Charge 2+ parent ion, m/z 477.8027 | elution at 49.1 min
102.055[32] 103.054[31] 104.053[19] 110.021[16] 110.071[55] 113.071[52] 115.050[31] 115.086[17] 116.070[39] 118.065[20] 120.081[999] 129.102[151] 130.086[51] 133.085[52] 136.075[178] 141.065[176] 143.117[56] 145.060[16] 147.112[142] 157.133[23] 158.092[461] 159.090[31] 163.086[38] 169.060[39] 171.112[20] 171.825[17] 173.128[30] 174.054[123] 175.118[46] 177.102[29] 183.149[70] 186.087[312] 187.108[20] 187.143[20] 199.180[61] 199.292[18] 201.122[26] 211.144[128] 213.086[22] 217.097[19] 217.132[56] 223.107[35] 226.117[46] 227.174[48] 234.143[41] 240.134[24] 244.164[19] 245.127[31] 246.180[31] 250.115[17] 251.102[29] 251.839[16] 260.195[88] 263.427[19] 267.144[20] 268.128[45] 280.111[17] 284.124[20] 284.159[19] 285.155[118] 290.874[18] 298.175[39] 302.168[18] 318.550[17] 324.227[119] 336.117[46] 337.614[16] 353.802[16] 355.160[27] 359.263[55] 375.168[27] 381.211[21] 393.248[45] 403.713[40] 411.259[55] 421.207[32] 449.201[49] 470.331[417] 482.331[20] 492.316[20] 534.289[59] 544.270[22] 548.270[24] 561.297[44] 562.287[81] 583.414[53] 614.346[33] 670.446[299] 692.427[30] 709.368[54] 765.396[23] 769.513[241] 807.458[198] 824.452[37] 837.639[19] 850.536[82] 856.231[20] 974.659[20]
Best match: NAVSLPLLK - firm, 99%
Chemical formula: C44H79N11O12; Monoisotopic mass: 953.5910 Da; Neutral mass: 953.591 Da
Fragment assignments: 147.112: y1 | 260.195: y2 | 470.331: y4 | 583.414: y5 | 670.446: y6 | 769.513: y7 | 186.087: b2 | 285.155: b3 | 129.102: y1-H2O | 130.086: y1-NH3 | 169.060: b2-NH3 | 267.144: b3-H2O | 268.128: b3-NH3 | 355.160: b4-NH3 | 158.092: a2 | 298.175: internal-SLP | 324.227: internal-LPL | 411.259: internal-SLPL

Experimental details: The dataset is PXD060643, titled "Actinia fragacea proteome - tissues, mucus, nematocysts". The sample derives from Actinia fragacea. The sample: extract: SDT buffer protein extract, trypsin digest. The digesting enzyme was trypsin. These spectra were measured on Q Exactive HF.